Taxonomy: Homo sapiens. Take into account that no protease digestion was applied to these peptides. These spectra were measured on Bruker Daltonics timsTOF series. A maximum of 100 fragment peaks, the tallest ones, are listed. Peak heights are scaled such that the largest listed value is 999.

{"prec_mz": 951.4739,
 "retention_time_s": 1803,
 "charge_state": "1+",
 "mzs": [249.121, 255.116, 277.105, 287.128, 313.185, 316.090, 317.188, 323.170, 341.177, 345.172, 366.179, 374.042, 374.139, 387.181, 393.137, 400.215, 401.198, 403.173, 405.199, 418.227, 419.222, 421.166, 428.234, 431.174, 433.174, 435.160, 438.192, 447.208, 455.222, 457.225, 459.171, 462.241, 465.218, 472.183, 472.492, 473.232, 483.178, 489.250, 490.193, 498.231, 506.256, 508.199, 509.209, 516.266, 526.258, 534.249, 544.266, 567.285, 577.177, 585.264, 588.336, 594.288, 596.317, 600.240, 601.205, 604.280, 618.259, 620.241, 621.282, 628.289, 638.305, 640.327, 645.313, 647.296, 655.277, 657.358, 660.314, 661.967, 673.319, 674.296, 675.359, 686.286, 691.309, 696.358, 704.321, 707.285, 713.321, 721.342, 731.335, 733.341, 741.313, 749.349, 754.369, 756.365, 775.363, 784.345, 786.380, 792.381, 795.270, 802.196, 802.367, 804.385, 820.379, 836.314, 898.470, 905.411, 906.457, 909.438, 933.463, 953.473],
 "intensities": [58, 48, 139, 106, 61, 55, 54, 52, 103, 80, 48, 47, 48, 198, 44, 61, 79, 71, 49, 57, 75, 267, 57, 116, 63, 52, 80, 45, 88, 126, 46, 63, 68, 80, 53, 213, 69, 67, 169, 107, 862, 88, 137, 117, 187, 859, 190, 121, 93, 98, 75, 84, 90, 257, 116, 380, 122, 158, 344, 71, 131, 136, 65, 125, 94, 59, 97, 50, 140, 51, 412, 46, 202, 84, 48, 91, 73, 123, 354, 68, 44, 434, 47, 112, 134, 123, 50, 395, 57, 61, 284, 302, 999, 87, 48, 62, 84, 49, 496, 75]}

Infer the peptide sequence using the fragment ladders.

The neutral mass calculated from the precursor m/z 951.4739 and charge 1+ is 950.467 Da.

y series | from C-terminus | start H2O + H+ (19.018):
y? 418.227: +399.209 = a stretch of undetermined residues
y? 588.336: +170.109 = a mass that would fit A + V, or G + L/I
y? 675.359: +87.023 = S
y? 804.385: +129.026 = E
Subtracting the last y ion from MH+: 147.09 = F

b series, N-terminal residue first, counted from a proton (1.007):
b? 421.166: +420.159 = a stretch of undetermined residues
b? 534.249: +113.083 = L/I
b? 621.282: +87.033 = S
b? 749.349: +128.067 = Q
b? 820.379: +71.030 = A
Difference between MH+ less water and the last b ion: 113.08 = L/I

Across the two ladders, b 421.166 to the complement of y 588.336: 57.02 = G

The matching sequence is FESGISQAL, which has a calculated mass of 950.471 Da. The mass differences alone cannot distinguish L from I.

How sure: 99%
Peak identities: 418.227 -> y_4, 588.336 -> y_6, 675.359 -> y_7, 804.385 -> y_8, 421.166 -> b_4, 534.249 -> b_5, 621.282 -> b_6, 749.349 -> b_7, 820.379 -> b_8, 313.185 -> y_3-H2O, 400.215 -> y_4-H2O, 401.198 -> y_4-NH3, 657.358 -> y_7-H2O, 786.380 -> y_8-H2O, 731.335 -> b_7-H2O, 802.367 -> b_8-H2O, 249.121 -> a_2, 506.256 -> a_5, 721.342 -> a_7, 792.381 -> a_8, 933.463 -> parent-H2O, 287.128 -> internal SQA, 345.172 -> internal SGIS, 387.181 -> internal ESGI